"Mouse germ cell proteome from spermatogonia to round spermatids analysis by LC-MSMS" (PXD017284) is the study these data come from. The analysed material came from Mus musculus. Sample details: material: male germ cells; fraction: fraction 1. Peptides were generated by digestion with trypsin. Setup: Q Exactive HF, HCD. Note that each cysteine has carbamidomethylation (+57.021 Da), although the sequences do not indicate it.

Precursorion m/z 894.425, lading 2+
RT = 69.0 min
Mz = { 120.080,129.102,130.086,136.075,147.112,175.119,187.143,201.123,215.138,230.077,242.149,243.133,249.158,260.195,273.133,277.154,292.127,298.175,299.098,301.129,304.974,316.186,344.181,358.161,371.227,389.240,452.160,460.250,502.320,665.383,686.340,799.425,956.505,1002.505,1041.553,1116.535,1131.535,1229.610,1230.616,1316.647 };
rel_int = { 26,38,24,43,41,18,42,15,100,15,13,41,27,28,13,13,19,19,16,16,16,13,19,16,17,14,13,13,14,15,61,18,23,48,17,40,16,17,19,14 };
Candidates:
#1 LEDNSLCYQYLEIK 99%
Theoretical neutral mass: 1786.8448 Da
Matched intensity: 57%
Backbone bonds with an ion: 11 of 13
Protein's organism: Mus musculus
Order not fixed by the main ion series: L1-E2, Y8-Q9
Fragment annotation: [(129.102, "y1-H2O"), (130.086, "y1-NH3"), (136.075, "imm Y"), (147.112, "y1"), (201.123, "SL internal"), (215.138, "a2"), (230.077, "DN internal"), (243.133, "b2"), (260.195, "y2"), (292.127, "YQ internal"), (358.161, "b3"), (371.227, "y3-H2O"), (389.240, "y3"), (452.160, "CYQ internal"), (502.320, "y4"), (665.383, "y5"), (956.505, "y7"), (1116.535, "y8"), (1229.610, "y9"), (1230.616, "y9 isotope"), (1316.647, "y10")]
Further peaks fit a co-eluting peptide: IYGADDIELLPEAQNK, 2+, precursor 894.95. Ions: b2 277.154, y4 460.250, y6 686.340, y7 799.425, y9 1041.553